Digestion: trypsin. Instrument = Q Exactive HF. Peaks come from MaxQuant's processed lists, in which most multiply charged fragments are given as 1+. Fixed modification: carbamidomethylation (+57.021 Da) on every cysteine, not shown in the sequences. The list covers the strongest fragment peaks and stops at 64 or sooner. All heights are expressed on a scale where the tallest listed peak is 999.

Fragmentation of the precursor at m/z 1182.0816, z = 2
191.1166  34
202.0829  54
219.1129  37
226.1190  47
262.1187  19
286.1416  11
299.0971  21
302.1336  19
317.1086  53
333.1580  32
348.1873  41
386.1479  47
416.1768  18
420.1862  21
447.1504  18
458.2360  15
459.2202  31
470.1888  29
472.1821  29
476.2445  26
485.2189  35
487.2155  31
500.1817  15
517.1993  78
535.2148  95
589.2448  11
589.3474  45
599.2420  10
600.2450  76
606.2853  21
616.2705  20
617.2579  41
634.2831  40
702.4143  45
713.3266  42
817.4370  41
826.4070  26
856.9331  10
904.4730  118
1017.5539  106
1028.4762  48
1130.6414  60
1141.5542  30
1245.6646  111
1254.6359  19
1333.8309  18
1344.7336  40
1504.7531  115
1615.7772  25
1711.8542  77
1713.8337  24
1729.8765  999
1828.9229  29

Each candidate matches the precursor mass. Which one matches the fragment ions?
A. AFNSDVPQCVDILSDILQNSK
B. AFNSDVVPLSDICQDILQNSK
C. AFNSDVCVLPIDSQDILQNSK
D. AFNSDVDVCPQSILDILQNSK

A

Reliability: very high
Explained peaks: a(2) = 191.12 | internal NS = 202.08 | b(2) = 219.11 | internal PQ = 226.12 | internal FN = 262.12 | internal NSD-H2O = 299.10 | internal SDV = 302.13 | internal NSD = 317.11 | b(3) = 333.16 | y(3) = 348.19 | internal PQC = 386.15 | internal NSDV = 416.18 | b(4) = 420.19 | y(4)-H2O = 458.24 | y(4)-NH3 = 459.22 | y(4) = 476.24 | internal VPQC = 485.22 | b(5)-H2O = 517.20 | b(5) = 535.21 | internal PQCVD = 600.25 | a(6) = 606.29 | b(6)-H2O = 616.27 | b(6)-NH3 = 617.26 | b(6) = 634.28 | y(6) = 702.41 | b(7)-H2O = 713.33 | y(7) = 817.44 | y(15)-NH3++ = 856.93 | y(8) = 904.47 | y(9) = 1017.55 | y(10) = 1130.64 | y(11) = 1245.66 | y(12) = 1344.73 | y(13) = 1504.75 | y(15)-H2O = 1711.85 | y(15) = 1729.88